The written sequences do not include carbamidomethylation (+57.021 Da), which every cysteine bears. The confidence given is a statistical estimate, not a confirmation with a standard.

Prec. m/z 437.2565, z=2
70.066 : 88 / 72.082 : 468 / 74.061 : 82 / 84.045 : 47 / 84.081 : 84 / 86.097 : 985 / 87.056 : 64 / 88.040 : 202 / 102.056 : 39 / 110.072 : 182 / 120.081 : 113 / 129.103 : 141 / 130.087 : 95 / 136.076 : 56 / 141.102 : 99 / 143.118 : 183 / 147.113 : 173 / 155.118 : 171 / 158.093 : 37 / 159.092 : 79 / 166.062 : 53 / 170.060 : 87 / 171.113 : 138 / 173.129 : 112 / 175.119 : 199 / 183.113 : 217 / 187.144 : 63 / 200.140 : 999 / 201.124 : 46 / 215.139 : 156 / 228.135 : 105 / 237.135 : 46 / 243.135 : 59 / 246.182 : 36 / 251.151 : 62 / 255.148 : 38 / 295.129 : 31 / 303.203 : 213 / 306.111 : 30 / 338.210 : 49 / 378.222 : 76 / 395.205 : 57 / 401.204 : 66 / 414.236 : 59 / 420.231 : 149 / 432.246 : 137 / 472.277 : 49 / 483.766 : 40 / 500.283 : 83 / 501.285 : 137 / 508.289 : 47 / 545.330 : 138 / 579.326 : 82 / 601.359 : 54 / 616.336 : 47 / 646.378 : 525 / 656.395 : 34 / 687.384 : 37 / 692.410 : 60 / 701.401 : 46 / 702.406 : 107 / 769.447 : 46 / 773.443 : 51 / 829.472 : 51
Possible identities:
1. NITLEGVK | high
Elemental formula: C38H68N10O13
Source protein: Glycoside hydrolase, family 28 (PBR_0441, D8DUG1)
Protein positions: 215-222
Neutral mass: 872.498 Da
Matched peaks:
72.082,immonium V
74.061,immonium T
84.045,immonium E-H2O
84.081,immonium K-NH3
86.097,immonium L/I
87.056,a1
102.056,immonium E
129.103,y1-H2O
130.087,y1-NH3
147.113,y1
187.144,int. IT-CO
200.140,a2
215.139,int. IT
228.135,b2
243.135,int. LE
246.182,y2
303.203,y3
401.204,int. TLEG
414.236,y4-H2O
432.246,y4
545.330,y5
646.378,y6

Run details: The sample was sourced from Segatella baroniae B14. Recorded for this sample: strain: B14; material: cells; medium: M2-B. The proteins were cleaved with trypsin. Fragmentation was carried out by HCD, with Q Exactive HF as the instrument.